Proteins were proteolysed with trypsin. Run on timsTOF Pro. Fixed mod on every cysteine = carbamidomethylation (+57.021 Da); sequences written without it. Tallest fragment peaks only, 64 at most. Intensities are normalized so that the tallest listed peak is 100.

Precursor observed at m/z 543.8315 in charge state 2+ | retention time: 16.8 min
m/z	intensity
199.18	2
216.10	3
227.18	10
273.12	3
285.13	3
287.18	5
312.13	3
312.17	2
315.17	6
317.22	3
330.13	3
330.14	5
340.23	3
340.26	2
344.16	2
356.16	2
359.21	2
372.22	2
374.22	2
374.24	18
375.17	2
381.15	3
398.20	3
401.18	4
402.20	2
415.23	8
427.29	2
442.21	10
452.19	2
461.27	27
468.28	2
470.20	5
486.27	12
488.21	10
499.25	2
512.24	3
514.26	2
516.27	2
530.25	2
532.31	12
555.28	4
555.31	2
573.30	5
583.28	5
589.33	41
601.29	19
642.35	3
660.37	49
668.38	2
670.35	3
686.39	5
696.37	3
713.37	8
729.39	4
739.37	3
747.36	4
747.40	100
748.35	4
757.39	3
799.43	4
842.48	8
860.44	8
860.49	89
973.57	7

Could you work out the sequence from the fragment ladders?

For precursor m/z 543.8315 and charge 2+: neutral mass 1085.648 Da.

With water plus a proton (19.018) as the starting point, the y ladder from the C-terminus reads:
y 317.22: +298.20 = residues not identified by this step
y 374.24: +57.02 = G
y 461.27: +87.03 = S
y 532.31: +71.04 = A
y 589.33: +57.02 = G
y 660.37: +71.04 = A
y 747.40: +87.03 = S
y 860.49: +113.09 = L/I
y 973.57: +113.08 = L/I
From the last y ion to the whole peptide (MH+): 113.09 = L/I

The b ladder begins at 1.007 (a proton) and is read from the N-terminus:
b 340.26: +339.25 = residues not identified by this step
b 427.29: +87.03 = S

Putting the steps together: LLLSAGASG{298.20}. This is not a full sequence. Each L may be isoleucine.

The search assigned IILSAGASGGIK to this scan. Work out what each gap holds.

- GIK: calculated 298.200, observed 298.20
Peptide mass: 1085.644 Da (calculated).

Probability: 0.99
Peak assignments:
m/z 747.40: y9
m/z 860.49: y10
m/z 660.37: y8
m/z 589.33: y7
m/z 461.27: y5
m/z 374.24: y4
m/z 532.31: y6
m/z 842.48: y10-H2O
m/z 973.57: y11
m/z 729.39: y9-H2O
m/z 317.22: y3
m/z 273.12: int(GASG)
m/z 642.35: y8-H2O
m/z 199.18: a2
m/z 340.26: b3
m/z 427.29: b4